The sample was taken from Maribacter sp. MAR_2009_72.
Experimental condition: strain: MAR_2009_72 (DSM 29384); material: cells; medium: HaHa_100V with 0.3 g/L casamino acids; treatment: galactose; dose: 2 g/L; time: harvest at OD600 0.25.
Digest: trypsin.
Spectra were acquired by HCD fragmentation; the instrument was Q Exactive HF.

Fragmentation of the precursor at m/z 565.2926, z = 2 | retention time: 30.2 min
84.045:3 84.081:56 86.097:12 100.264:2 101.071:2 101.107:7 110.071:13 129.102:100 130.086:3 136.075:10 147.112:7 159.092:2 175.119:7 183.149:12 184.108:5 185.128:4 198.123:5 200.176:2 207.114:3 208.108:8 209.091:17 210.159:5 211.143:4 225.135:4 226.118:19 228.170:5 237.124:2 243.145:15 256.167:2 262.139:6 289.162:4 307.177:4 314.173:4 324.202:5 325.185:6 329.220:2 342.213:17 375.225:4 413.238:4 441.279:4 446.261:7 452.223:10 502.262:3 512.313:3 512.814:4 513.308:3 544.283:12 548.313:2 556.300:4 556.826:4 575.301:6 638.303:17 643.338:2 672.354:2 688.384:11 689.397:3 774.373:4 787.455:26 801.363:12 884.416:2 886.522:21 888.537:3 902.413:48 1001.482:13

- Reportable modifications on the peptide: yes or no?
  No, none to report.

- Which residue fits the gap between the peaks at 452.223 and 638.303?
  Peak-to-peak difference 186.080; matches tryptophan (W), residue mass 186.079.

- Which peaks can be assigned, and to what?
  {"Imm-K-NH3": 84.081, "y7": 902.413, "y5": 638.303, "y8": 1001.482, "y6": 801.363, "y4": 452.223, "Imm-Y": 136.075, "a1": 101.107, "y1": 175.119, "b2": 228.170, "b2-H2O": 210.159, "y3": 289.162, "b2-NH3": 211.143, "Imm-W": 159.092, "a2": 200.176, "b3": 329.220}

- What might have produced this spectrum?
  {"KVTYWYGGR": 0.99}
Probably co-isolated: NKVVIEALDK [z=2] - y1 147.112, b2 243.145, y2 262.139, b3 342.213, y3 375.225, b4 441.279, y4 446.261, y5 575.301, y6 688.384, y7 787.455, y8 886.522